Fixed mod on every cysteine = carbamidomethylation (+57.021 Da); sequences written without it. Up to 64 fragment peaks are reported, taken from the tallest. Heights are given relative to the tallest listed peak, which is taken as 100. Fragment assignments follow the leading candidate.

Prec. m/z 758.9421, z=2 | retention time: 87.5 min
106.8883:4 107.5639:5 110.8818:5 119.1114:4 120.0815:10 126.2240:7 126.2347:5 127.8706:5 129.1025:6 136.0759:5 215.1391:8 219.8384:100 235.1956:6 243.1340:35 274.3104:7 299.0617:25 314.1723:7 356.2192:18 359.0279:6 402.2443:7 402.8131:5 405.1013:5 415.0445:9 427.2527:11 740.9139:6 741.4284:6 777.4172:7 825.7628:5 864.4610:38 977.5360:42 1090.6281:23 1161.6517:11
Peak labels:
| m/z | ion |
|---|---|
| 977.5360 | y8 |
| 864.4610 | y7 |
| 243.1340 | b2 |
| 1090.6281 | y9 |
| 356.2192 | b3 |
| 427.2527 | b4 |
| 1161.6517 | y10 |
| 120.0815 | immonium F |
| 215.1391 | a2 |
| 402.2443 | y3 |
| 777.4172 | y6 |
| 314.1723 | int. ELA |
Best candidate: LELAILSFLDQVR
Confidence: 99%
Modified residues: none | Formula: C70H117N17O20 | Calculated mass: 1515.8661 Da | Explained intensity: 49% | Bonds covered: 7 of 12 | Taxon: Drosophila melanogaster | Order not shown by the fragments: L1-E2, F8-D10, Q11-R13

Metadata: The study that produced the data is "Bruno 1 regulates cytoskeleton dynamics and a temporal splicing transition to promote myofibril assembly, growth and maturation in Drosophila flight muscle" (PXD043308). Sample species: Drosophila melanogaster. Sample conditions: material: flight muscle. Digest: trypsin. MS2 spectra: HCD, acquired on Q Exactive HF.